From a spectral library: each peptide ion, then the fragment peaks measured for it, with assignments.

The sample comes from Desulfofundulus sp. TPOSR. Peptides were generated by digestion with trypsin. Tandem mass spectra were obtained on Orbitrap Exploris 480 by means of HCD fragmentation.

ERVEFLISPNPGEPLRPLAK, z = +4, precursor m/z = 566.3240
120.08 17 imm(F)
129.10 20 y1-18
130.09 5 y1-17
136.08 6
145.06 5
147.11 11 y1
157.10 5 int. SP-28
167.08 6 int. SP-18
169.10 11
184.11 9 b3-18(2+)
185.09 9 int. SP
201.12 7 y2-17
212.10 40 int. PN
215.14 75
218.15 6 y2
282.18 10 int. PLA
284.12 11 int. PGE
360.21 5
373.72 5
397.77 6 y7(2+)
417.76 34
430.25 18 y12(3+)
459.27 6 y13(3+)
468.24 8
514.26 17 b4
532.32 10
532.65 14
539.33 100 y10(2+)
553.35 48
557.28 9
557.79 5
587.84 7 y11-17(2+)
596.35 24 y11(2+)
622.36 6
633.34 5 a5
636.36 7 y12-17(2+)
644.87 47 y12(2+)
661.33 50 b5
666.44 12
679.88 5 y13-17(2+)
688.39 37 y13(2+)
707.41 5
737.47 11
744.94 6 y14(2+)
746.42 18 a6
749.45 10
749.95 11
756.39 6
774.42 82 b6
794.53 37 y7
818.48 7
834.53 26
859.51 7 a7
861.46 6
887.50 20 b7
889.52 5
917.55 40
946.54 6 a8
949.55 6
956.52 5 b8-18
974.54 17 b8
980.59 10 y9
987.50 6
1077.65 45 y10
Match probability: 99%

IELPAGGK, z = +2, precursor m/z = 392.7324
101.11 2 imm(K)
110.07 4
120.08 15
127.09 2
129.10 23 y1-18
130.09 21 y1-17
147.11 100 y1
157.13 1
175.12 2
204.14 3 y2
215.14 5 a2
219.11 1
219.15 62
243.13 8 b2
247.15 27
261.16 2 y3
276.17 8
294.18 78
429.25 14 y5
489.24 1
542.33 9 y6
557.30 1
575.36 2
599.37 2
629.34 2
645.38 1
646.40 3
653.37 2 y7-18
671.38 6 y7
711.38 5
Match probability: 99%

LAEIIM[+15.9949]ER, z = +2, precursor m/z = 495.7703
102.05 5
102.06 14 imm(E)
108.91 5
110.07 14
120.08 11
129.10 28
130.09 6
136.08 34
143.12 6
147.11 12
156.51 5
157.13 75 a2
158.09 8 y1-17
173.09 8 int. AE-28
175.12 19 y1
185.13 79 b2
185.16 7
186.09 9
197.13 9
201.09 11 int. AE
215.14 15 int. EI-28
234.13 7
243.14 5 int. EI
258.15 6
276.16 9
304.16 10 y2
314.17 44 b3
362.70 5
387.20 10 y3-64
394.70 6 y6-18(2+)
427.26 7 b4
434.18 5 y3-17
451.20 26 y3
456.29 7
500.29 23 y4-64
564.28 74 y4
592.34 6
613.37 37 y5-64
677.37 60 y5
692.33 15
694.36 6
729.37 9
742.41 74 y6-64
788.39 7 y6-18
789.42 8
805.42 8
806.41 100 y6
813.45 45 y7-64
877.45 60 y7
Match probability: 99%

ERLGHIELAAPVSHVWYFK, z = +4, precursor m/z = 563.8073
102.06 9 a1
110.07 59 imm(H)
120.08 33 imm(F)
129.10 25 y1-18
130.09 18 y1-17
136.08 72 imm(Y)
147.11 26 y1
169.13 8 int. PV-28
185.13 8 int. LA
197.13 9 int. PV
215.14 12 int. IE-28
243.13 22 int. IE
272.17 9
283.17 28
284.16 13 int. PVS
294.18 18 y2
296.16 9
297.16 39 b5(2+)
314.17 8 int. ELA
339.71 18
353.70 24 b6(2+)
418.23 68 b7(2+)
440.23 12 y6(2+)
457.25 13 y3
474.77 44 b8(2+)
483.75 13 y7(2+)
498.27 8
499.30 26
504.27 12 b14(3+)
504.62 15
510.29 62 b9(2+)
520.29 8 int. PVSHV
537.30 19 b15(3+)
545.81 55 b10(2+)
559.31 12 p-18(4+)
559.56 8 p-17(4+)
581.81 47 y9(2+)
593.32 100 b5
612.38 19
613.39 17
617.33 19 y10(2+)
643.32 26 y4
644.34 11
663.35 9
678.38 9 b13-18(2+)
687.39 9 b13(2+)
689.37 9 b6-17
706.39 10 b6
709.39 10 y12(2+)
709.89 12 y12(2+) iso1
725.47 9
726.47 16
742.39 21 y5
774.41 12
818.41 8 b7-17
835.44 10 b7
855.52 14
869.44 10
879.46 10 y6
920.45 21
946.47 14
966.49 22 y7
1090.60 24 b10
1162.60 25 y9
Match probability: 98%